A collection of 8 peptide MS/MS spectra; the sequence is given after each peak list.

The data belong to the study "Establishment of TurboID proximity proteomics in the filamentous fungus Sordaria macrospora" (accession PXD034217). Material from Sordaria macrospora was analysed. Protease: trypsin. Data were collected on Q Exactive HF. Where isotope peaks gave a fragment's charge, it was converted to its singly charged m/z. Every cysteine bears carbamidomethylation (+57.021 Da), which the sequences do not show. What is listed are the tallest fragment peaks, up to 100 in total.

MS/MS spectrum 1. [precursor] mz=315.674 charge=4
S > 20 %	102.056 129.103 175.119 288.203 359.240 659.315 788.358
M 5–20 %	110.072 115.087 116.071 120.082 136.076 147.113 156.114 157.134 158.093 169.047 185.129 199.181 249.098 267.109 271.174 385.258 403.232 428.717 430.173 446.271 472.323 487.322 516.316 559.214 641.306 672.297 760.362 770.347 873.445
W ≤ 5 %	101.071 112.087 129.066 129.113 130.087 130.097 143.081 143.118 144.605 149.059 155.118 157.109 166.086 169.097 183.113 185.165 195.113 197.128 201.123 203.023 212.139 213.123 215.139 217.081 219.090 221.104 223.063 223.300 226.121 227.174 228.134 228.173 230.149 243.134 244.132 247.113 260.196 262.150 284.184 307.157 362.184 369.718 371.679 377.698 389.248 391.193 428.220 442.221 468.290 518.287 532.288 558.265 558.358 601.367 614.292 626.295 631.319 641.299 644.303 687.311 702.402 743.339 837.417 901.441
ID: TKYEHELALR, 0.98
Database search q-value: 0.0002
Residues whose order the peaks leave open: T1-K2, Y3-E4
Fragment annotation: 288.203 [y2], 175.119 [y1], 788.358 [b6], 659.315 [b5], 359.240 [y3], 102.056 [immonium E], 760.362 [a6], 136.076 [immonium Y], 559.214 [int YEHE], 110.072 [immonium H], 271.174 [y2-NH3], 770.347 [b6-H2O], 158.093 [y1-NH3], 157.134 [int LA-CO], 267.109 [int EH], 430.173 [int YEH], 873.445 [a7], 641.306 [b5-H2O], 185.129 [int LA], 472.323 [y4], 249.098 [int EH-H2O], 901.441 [b7], 212.139 [b2-H2O], 215.139 [int EL-CO], 230.149 [b2], 369.718 [y6++], 442.221 [b7-H2O++], 112.087 [immonium R-NH3], 601.367 [y5], 157.109 [y1-H2O], 558.265 [int KYEH], 129.113 [immonium R], 144.605 [y2++], 243.134 [int EL], 213.123 [b2-NH3], 631.319 [a5]

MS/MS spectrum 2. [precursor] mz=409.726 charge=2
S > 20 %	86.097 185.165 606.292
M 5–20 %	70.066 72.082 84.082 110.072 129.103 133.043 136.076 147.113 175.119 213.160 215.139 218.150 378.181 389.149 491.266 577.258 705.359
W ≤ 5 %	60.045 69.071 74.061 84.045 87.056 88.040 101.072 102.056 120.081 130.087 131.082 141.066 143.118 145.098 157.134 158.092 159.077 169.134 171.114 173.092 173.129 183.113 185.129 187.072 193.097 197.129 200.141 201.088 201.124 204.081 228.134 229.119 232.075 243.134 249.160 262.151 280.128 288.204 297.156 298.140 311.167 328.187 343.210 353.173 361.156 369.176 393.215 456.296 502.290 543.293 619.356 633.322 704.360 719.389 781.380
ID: IVDICAK, 0.99
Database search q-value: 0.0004
Residues whose order the peaks leave open: none
Fragment annotation: 86.097 [immonium L/I], 185.165 [a2], 606.292 [y5], 72.082 [immonium V], 378.181 [y3], 84.082 [immonium K-NH3], 705.359 [y6], 129.103 [y1-H2O], 491.266 [y4], 147.113 [y1], 213.160 [b2], 389.149 [int DIC], 133.043 [immonium C(cam)], 218.150 [y2], 201.124 [y2-NH3], 130.087 [y1-NH3], 229.119 [int DI], 200.141 [y2-H2O], 232.075 [int CA], 328.187 [b3], 361.156 [y3-NH3], 204.081 [int CA-CO], 88.040 [immonium D]

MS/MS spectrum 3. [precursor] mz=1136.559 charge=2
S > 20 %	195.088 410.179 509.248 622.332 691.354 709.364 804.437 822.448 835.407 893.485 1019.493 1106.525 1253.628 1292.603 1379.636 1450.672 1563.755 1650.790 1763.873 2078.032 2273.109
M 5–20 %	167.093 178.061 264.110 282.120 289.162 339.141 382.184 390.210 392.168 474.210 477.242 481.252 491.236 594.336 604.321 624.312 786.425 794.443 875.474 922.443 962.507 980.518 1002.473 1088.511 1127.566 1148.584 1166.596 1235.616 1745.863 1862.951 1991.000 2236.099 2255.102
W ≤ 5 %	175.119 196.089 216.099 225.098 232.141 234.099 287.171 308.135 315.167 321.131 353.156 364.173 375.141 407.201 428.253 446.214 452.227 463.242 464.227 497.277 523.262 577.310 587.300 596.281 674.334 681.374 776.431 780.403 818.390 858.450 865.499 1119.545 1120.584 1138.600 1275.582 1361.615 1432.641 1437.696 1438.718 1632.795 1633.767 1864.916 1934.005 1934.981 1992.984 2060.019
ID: GHSGAVLSLASWSPSPNFSTGGR, 0.99
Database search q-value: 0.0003
Residues whose order the peaks leave open: G1-H2, P16-N17
Fragment annotation: 1019.493 [y10], 1650.790 [y16], 1106.525 [y11], 1450.672 [y14], 1379.636 [y13], 1763.873 [y17], 509.248 [b6], 1292.603 [y12], 622.332 [b7], 1563.755 [y15], 893.485 [b10], 410.179 [b5], 195.088 [b2], 835.407 [y8], 822.448 [b9], 804.437 [b9-H2O], 2078.032 [y21], 709.364 [b8], 1253.628 [b13], 691.354 [b8-H2O], 481.252 [a6], 491.236 [b6-H2O], 282.120 [b3], 1148.584 [b12-H2O], 1991.000 [y20], 1166.596 [b12], 477.242 [y5], 980.518 [b11], 604.321 [b7-H2O], 594.336 [a7], 962.507 [b11-H2O], 382.184 [a5], 1862.951 [y18], 1235.616 [b13-H2O], 392.168 [b5-H2O], 1088.511 [y11-H2O], 167.093 [a2], 875.474 [b10-H2O], 624.312 [y6], 922.443 [y9], 390.210 [y4], 289.162 [y3], 1002.473 [y10-NH3], 264.110 [b3-H2O], 339.141 [b4], 1745.863 [y17-H2O], 1864.916 [b19-H2O], 1361.615 [y13-H2O], 1138.600 [a12], 321.131 [b4-H2O], 681.374 [a8], 2060.019 [y21-H2O], 315.167 [int SGAV], 175.119 [y1], 1633.767 [y16-NH3], 196.089 [b2 isotope], 232.141 [y2], 216.099 [int SGA], 1275.582 [y12-NH3], 225.098 [int HS], 353.156 [int HSGA]

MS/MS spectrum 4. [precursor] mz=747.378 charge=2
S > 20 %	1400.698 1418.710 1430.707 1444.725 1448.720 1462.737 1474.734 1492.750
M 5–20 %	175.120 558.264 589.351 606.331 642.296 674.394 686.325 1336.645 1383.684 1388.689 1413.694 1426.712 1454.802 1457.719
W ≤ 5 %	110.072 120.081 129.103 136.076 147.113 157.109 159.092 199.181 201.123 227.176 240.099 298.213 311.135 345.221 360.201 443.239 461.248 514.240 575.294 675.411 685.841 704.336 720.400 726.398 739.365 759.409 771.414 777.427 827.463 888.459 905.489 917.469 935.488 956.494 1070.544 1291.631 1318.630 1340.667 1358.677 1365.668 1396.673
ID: [-17.0265]-QQAINETHPFGIR, 0.90
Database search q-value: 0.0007
Residues whose order the peaks leave open: Q1-Q2, P9-F10, G11-I12
Fragment annotation: 175.120 [y1], 589.351 [y5], 1070.544 [y9], 311.135 [b3], 110.072 [immonium H], 120.081 [immonium F], 240.099 [b2], 726.398 [y6], 157.109 [y1-H2O], 345.221 [y3], 956.494 [y8], 827.463 [y7], 1365.668 [y12-NH3]

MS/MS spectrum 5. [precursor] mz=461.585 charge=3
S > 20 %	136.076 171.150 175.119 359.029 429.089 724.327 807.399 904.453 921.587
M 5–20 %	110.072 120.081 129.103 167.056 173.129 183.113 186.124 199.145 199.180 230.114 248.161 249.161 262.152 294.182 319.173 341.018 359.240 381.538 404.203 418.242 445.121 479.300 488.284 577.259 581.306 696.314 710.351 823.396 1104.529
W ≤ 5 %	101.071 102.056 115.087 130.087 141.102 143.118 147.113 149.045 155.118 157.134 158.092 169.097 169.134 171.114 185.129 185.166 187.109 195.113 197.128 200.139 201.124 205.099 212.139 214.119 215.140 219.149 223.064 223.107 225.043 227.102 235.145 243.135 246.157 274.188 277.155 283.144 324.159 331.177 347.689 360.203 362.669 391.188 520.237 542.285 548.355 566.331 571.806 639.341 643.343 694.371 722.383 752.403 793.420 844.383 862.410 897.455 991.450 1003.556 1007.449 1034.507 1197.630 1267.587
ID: GKPPVPPEYVGSR, 0.99
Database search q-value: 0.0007
Residues whose order the peaks leave open: G1-K2, P3-V5
Fragment annotation: 136.076 [immonium Y], 904.453 [y8], 175.119 [y1], 807.399 [y7], 186.124 [b2], 581.306 [y5], 479.300 [b5], 319.173 [y3], 294.182 [int PPV], 404.203 [y7++], 262.152 [y2], 418.242 [y4], 710.351 [y6], 158.092 [y1-NH3], 169.097 [b2-NH3], 1197.630 [y11], 102.056 [immonium E], 324.159 [int PPE]

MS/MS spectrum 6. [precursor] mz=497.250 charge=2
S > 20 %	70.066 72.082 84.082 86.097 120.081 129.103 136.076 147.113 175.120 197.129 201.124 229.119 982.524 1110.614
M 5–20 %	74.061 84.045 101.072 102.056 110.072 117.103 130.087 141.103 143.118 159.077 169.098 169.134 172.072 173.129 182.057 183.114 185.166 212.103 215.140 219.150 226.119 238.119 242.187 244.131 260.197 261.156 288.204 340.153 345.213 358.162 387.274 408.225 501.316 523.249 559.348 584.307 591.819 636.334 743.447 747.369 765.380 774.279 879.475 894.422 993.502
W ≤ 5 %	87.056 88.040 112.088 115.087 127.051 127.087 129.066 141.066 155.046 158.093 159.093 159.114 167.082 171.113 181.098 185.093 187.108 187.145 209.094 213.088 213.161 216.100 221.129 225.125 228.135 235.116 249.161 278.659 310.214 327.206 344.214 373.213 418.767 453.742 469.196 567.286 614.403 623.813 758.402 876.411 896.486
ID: VEELDFNK, 0.99
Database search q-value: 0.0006
Residues whose order the peaks leave open: none
Fragment annotation: 72.082 [immonium V], 86.097 [immonium L/I], 129.103 [y1-H2O], 201.124 [a2], 120.081 [immonium F], 229.119 [b2], 147.113 [y1], 84.082 [immonium K-NH3], 261.156 [y2], 765.380 [y6], 102.056 [immonium E], 408.225 [y3], 130.087 [y1-NH3], 523.249 [y4], 84.045 [immonium E-H2O], 358.162 [b3], 894.422 [y7], 636.334 [y5], 340.153 [b3-H2O], 244.131 [y2-NH3], 747.369 [y6-H2O], 88.040 [immonium D], 87.056 [immonium N], 876.411 [y7-H2O]

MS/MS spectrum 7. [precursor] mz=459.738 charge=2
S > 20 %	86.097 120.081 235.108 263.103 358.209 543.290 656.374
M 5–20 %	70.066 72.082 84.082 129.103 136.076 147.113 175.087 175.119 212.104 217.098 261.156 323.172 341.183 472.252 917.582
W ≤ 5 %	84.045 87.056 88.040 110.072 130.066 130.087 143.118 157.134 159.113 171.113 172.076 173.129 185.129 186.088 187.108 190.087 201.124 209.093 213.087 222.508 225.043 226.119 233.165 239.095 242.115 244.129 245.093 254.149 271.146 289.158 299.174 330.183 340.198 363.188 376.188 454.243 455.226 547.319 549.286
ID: DFLANPNK, 0.99
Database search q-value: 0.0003
Residues whose order the peaks leave open: D1-F2
Fragment annotation: 235.108 [a2], 358.209 [y3], 263.103 [b2], 543.290 [y5], 656.374 [y6], 86.097 [immonium L/I], 120.081 [immonium F], 341.183 [y3-NH3], 129.103 [y1-H2O], 472.252 [y4], 212.104 [int NP], 70.066 [immonium P], 147.113 [y1], 261.156 [y2], 84.082 [immonium K-NH3], 376.188 [b3], 340.198 [y3-H2O], 185.129 [int LA], 455.226 [y4-NH3], 245.093 [b2-H2O], 299.174 [int LAN], 157.134 [int LA-CO], 88.040 [a1], 244.129 [y2-NH3], 186.088 [int AN], 130.087 [y1-NH3], 87.056 [immonium N], 454.243 [y4-H2O]

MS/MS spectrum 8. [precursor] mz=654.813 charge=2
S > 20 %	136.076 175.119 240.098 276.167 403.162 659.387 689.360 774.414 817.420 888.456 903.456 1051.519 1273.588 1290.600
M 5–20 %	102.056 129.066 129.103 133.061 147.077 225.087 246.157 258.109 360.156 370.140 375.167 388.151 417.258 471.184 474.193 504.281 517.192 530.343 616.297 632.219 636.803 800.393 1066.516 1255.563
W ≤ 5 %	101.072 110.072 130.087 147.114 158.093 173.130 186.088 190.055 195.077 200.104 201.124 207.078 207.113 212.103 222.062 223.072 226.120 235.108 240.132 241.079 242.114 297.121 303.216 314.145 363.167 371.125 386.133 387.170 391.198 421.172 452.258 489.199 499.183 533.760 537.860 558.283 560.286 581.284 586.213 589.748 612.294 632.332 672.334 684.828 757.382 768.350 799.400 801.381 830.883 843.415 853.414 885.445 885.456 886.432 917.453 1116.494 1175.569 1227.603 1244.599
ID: EQYAQGQLDTR, 0.99
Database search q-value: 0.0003
Residues whose order the peaks leave open: E1-Q2
Fragment annotation: 136.076 [immonium Y], 276.167 [y2], 689.360 [y6], 403.162 [b3-H2O], 888.456 [y8], 1051.519 [y9], 175.119 [y1], 817.420 [y7], 240.098 [b2-H2O], 258.109 [b2], 800.393 [y7-NH3], 102.056 [a1], 504.281 [y4], 632.332 [y5], 391.198 [y3], 235.108 [int YA], 101.072 [immonium Q], 207.113 [int YA-CO], 363.167 [int QYA], 421.172 [b3], 158.093 [y1-NH3], 581.284 [y10-H2O++], 672.334 [y6-NH3], 200.104 [int AQ], 799.400 [y7-H2O], 186.088 [int QG], 1116.494 [b10-H2O], 314.145 [int QGQ]